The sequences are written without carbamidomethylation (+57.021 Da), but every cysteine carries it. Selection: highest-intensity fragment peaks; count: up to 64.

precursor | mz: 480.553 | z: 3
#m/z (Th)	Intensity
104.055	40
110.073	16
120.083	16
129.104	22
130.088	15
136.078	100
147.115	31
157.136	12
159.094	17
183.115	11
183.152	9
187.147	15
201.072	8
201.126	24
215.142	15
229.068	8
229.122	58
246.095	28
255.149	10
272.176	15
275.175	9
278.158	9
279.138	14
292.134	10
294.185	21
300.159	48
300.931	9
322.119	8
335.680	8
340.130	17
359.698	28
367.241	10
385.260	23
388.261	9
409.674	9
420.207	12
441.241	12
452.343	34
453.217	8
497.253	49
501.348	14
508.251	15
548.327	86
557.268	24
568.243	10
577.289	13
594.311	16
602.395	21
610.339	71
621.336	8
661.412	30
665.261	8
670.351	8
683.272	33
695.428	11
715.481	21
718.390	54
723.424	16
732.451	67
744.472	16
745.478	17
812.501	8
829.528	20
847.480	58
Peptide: SDHLDDYNWFK
Assignment confidence: 99%
Other contenders: none close
Mods: none | Elemental formula: C66H86N16O21 | Matched intensity: 24% | Bonds covered: 7 of 10 | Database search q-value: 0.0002 | Protein match: Putative lipoprotein (yerH, A0A1D2KNC1) | Position in protein: 280-290 | Measured neutral mass: 1438.637 Da | Order taken from the database: S1-H3, N8-W9
Fragment ions: y1+ +K = 147.115 | y2+ +F = 294.185 | y4+ +NW = 594.311 | b3+ +SDH = 340.130 | b4+ +L = 453.217 | b5+ +D = 568.243 | b6+ +D = 683.272 | y1-H2O+ = 129.104 | y1-NH3+ = 130.088 | y4-NH3+ = 577.289 | b3-H2O+ = 322.119 | b6-H2O+ = 665.261 | Imm-H = 110.073 | Imm-F = 120.083 | Imm-Y = 136.078 | Imm-W = 159.094
Likely interfering peptide: MNLTLLQK [z=2] - b2+ = 246.095 | y2+ = 275.175 | y3+ = 388.261 | y4+ = 501.348 | y5+ = 602.395 | y6+ = 715.481 | y7+ = 829.528

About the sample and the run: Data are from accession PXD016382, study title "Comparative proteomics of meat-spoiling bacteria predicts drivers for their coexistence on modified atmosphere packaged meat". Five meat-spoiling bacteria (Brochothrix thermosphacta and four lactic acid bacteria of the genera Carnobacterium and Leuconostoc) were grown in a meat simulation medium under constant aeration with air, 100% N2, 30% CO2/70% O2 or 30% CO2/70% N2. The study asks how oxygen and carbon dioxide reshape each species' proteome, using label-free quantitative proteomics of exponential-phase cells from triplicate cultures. Sample details: material: bacterial cells; medium: meat simulation medium; time: exponential growth phase. Proteins were subjected to digestion with trypsin. For these measurements the instrument was Q Exactive HF-X and fragmentation was done by HCD.